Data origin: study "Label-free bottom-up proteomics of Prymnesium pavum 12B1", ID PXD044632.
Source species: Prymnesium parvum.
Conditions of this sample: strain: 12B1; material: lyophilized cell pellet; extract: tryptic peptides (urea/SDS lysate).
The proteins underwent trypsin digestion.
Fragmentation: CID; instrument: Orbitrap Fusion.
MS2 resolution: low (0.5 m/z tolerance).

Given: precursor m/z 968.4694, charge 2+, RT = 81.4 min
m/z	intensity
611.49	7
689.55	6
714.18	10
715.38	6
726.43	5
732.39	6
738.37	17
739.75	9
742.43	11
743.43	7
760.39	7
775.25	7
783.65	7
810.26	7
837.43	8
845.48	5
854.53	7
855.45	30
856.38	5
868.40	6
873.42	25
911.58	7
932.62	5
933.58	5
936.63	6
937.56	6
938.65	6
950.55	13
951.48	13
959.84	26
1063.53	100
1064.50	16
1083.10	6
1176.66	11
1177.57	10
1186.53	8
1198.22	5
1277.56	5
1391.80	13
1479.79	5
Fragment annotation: y7 (738.37), y10 (1063.53), y11 (1176.66), y12 (1277.56), y14 (1391.80), y15++ (739.75), y18++ (868.40), b9 (760.39), b10 (873.42), b9-H2O (742.43), b10-H2O (855.45), a9 (732.39), a10 (845.48), b10-H2O 13C (856.38), y10 13C (1064.50), y11 13C (1177.57)
Best hit: LSAGESGGTLPIDSASNFGR (0.90)
Modified residues: none
Chemical formula: C81H130N24O31
Monoisotopic mass: 1934.9334 Da
Precursor error: -4.7 ppm
Backbone bonds with an ion: 7 of 19
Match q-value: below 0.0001
Source protein: Integrin alpha-2 domain-containing protein (AB1Y20_017325, A0AB34JKY4)
Neutral mass: 1934.924 Da
Order not shown by the fragments: L1-S2, A3-E5, P11-D13, S14-R20